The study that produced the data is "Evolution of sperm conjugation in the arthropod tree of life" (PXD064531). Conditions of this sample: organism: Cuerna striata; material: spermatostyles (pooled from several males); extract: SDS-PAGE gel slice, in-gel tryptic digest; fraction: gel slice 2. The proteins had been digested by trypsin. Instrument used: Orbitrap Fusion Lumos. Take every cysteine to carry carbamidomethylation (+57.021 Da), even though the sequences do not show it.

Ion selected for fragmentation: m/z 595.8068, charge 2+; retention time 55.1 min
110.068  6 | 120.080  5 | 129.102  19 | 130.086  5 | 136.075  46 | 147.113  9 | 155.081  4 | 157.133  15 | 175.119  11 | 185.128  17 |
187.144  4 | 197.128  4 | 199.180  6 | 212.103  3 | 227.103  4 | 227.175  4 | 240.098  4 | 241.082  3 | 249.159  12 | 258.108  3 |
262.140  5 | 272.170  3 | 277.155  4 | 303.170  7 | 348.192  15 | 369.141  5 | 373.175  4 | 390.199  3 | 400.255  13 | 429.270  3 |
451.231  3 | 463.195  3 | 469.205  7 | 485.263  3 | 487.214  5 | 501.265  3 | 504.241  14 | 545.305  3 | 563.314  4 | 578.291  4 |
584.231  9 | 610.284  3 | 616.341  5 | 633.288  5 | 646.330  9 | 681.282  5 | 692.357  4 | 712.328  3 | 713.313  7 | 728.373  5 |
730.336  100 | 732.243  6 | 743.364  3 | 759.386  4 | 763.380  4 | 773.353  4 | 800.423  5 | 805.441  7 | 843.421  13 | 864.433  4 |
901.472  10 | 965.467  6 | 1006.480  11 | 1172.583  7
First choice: ALYLPENQDK
How sure: 0.99
Modifications: none
Monoisotopic mass: 1189.5979 Da
Error: +1.0 ppm
Bond coverage: 8 of 9
From protein: Serpin domain-containing protein (g.37484, A0A1B6FPB9)
Position in protein: 97-106
Measured neutral mass: 1189.599 Da
Ion assignments:
129.102: y1-H2O
130.086: y1-NH3
136.075: Y immonium
147.113: y1
157.133: a2
185.128: b2
227.103: int(PE)
249.159: int(LY-CO)
262.140: y2
277.155: int(LY)
348.192: b3
373.175: y3-NH3
390.199: y3
469.205: int(PENQ)
487.214: y4-NH3
504.241: y4
584.231: int(PENQD)
633.288: y5
712.328: y6-H2O
713.313: y6-NH3
730.336: y6
843.421: y7
1006.480: y8
Another precursor seems to contribute: ILTTM[Oxidation]AAEGLR [z=2] - y1 175.119, b2 227.175, b4 429.270, y5 545.305, y6 616.341, y7 763.380, y9 965.467